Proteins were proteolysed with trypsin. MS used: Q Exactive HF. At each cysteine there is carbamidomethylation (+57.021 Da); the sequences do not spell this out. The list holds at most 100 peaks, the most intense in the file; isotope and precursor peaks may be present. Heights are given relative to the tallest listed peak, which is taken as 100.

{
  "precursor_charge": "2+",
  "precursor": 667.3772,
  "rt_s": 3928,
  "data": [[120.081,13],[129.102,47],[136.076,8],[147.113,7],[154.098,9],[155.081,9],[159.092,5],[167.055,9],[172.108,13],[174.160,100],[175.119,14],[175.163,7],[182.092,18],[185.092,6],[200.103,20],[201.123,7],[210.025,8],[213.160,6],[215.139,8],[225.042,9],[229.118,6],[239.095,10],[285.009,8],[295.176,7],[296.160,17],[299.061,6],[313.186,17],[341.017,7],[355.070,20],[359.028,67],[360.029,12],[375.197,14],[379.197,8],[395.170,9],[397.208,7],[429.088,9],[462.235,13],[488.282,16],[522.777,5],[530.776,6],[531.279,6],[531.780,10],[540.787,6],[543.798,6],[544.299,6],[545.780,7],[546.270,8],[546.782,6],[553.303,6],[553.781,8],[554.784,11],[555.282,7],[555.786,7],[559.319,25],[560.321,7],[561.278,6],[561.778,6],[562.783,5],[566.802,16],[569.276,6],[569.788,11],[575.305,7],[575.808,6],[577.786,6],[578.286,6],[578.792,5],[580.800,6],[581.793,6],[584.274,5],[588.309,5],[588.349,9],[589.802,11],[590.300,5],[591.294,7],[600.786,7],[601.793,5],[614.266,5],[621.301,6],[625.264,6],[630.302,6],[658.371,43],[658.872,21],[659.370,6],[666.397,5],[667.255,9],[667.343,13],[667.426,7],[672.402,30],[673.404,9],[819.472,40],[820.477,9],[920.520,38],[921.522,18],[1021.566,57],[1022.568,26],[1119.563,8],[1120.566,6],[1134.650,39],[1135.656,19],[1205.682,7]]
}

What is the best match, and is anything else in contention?
  QALTTFLAIAER, 99%

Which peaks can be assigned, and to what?
120.081 imm. F
172.108 a2
175.119 y1
182.092 b2-H2O
200.103 b2
295.176 b3-H2O
296.160 b3-NH3
313.186 b3
375.197 y3
397.208 b4-NH3
488.282 y4
559.319 y5
560.321 y5 M+1
658.371 parent-H2O++
658.872 parent-H2O++ M+1
659.370 parent-H2O++ M+2
672.402 y6
673.404 y6 M+1
819.472 y7
820.477 y7 M+1
920.520 y8
921.522 y8 M+1
1021.566 y9
1022.568 y9 M+1
1134.650 y10
1135.656 y10 M+1
1205.682 y11

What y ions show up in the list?
y1, y3, y4, y5, y6, y7, y8, y9, y10 and y11.